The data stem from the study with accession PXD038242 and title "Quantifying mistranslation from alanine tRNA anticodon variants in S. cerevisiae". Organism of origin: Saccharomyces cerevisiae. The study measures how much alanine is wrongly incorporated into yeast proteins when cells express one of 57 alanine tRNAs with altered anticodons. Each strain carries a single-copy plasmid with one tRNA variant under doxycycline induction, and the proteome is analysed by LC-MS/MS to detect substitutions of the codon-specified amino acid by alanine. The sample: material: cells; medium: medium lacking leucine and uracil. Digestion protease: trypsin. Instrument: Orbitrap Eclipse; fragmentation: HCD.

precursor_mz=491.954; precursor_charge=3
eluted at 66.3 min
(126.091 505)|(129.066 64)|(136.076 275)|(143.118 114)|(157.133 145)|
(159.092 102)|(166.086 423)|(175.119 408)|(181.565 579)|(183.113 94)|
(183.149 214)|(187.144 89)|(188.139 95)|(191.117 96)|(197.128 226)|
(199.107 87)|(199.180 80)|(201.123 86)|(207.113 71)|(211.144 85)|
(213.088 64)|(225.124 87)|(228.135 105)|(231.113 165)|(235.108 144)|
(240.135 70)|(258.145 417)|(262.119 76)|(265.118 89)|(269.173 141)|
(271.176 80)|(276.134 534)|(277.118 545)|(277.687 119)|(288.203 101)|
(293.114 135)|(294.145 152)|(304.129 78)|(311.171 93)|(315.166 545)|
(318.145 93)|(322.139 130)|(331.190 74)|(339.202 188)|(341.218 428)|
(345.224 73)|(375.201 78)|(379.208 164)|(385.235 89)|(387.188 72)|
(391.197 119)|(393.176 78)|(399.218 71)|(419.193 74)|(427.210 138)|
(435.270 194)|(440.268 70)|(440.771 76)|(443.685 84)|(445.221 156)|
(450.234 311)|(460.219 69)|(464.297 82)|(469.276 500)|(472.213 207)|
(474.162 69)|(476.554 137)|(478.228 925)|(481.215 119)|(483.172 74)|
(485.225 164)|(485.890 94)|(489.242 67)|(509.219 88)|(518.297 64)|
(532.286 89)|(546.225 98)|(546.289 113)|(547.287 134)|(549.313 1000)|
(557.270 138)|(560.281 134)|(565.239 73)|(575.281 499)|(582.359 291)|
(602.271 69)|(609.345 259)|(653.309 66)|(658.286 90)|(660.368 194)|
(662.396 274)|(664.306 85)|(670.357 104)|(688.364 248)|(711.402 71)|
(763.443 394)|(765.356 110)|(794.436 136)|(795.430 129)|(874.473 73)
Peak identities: {"immonium K(ac)-NH3": 126.091, "a1": 143.118, "y1": 175.119, "y2-NH3": 271.176, "y2": 288.203, "b2": 341.218, "int. INF": 375.201, "y3": 435.270, "b3": 469.276, "y4-NH3": 532.286, "y4": 549.313, "b4": 582.359, "y5": 662.396, "b5": 711.402, "y6": 763.443, "b6-H2O": 794.436, "b6-NH3": 795.430, "y7-H2O": 874.473}
Proposed sequence: K[Acetyl]K[Acetyl]QIETINFLR (confidence 0.90)
Modified residues: acetylation on K1 and acetylation on K2
Elemental formula: C67H112N18O19
Matched intensity: 27%
Backbone bonds with an ion: 9 of 10
Source protein: Nucleoporin NUP84 (NUP84, P52891)
Protein positions: 459-469
Species: Saccharomyces cerevisiae